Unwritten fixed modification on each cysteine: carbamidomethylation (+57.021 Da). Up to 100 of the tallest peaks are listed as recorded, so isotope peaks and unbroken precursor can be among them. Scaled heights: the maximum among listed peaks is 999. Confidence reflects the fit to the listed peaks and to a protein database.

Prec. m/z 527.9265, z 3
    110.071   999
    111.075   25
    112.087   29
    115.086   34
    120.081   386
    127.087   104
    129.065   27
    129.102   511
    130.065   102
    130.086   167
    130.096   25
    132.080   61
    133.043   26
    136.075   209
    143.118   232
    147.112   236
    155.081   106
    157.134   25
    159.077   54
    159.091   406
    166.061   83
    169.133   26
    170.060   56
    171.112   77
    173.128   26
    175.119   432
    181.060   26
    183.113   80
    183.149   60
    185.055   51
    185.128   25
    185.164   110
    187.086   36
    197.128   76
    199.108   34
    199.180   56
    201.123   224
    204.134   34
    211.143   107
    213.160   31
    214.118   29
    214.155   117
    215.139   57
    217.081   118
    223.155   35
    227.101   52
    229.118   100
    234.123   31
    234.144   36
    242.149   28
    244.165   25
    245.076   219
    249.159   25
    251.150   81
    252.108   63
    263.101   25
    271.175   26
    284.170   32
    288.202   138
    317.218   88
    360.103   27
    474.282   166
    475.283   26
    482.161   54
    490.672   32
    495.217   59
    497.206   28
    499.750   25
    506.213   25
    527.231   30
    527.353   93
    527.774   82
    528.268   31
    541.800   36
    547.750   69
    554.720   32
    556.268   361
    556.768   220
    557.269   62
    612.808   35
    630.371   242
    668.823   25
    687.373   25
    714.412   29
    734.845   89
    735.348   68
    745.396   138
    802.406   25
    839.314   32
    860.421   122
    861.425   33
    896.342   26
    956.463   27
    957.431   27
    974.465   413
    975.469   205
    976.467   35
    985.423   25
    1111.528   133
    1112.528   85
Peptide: IDEIHNDDGVWLR
Conf.: firm
Also possible: nothing close
Molecular formula: C69H104N20O23
Calculated monoisotopic mass: 1580.7583 Da
Backbone bonds with an ion: 11 of 12
Source protein: E3 ubiquitin-protein ligase MYCBP2 (MYCBP2, O75592)
Position in protein: 2504-2516
Organism: Homo sapiens
Measured neutral mass: 1580.758 Da
Peaks accounted for: 175.119: y1, 288.202: y2, 474.282: y3, 630.371: y5, 745.396: y6, 860.421: y7, 974.465: y8, 1111.528: y9, 556.268: y9^2, 612.808: y10^2, 734.845: y12^2, 229.118: b2, 271.175: y2-NH3, 956.463: y8-H2O, 957.431: y8-NH3, 547.750: y9-NH3^2, 668.823: y11-NH3^2, 201.123: a2, 217.081: int. DE-CO, 223.155: int. IH-CO, 245.076: int. DE, 251.150: int. IH, 252.108: int. HN, 482.161: int. HNDD, 495.217: int. DEIH, 110.071: imm. H, 112.087: imm. R-NH3, 159.091: imm. W, 111.075: imm. H M+1, 475.283: y3 M+1, 556.768: y9^2 M+1, 557.269: y9^2 M+2, 735.348: y12^2 M+1, 861.425: y7 M+1, 975.469: y8 M+1, 976.467: y8 M+2, 1112.528: y9 M+1

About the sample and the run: Organism: Homo sapiens. Experimental condition: clinical group: rheumatoid arthritis; material: CD8+ T cells; treatment: tocilizumab; time: 4 months; method: LC-MS/MS Q Exactive. For these spectra the fragmentation method was HCD.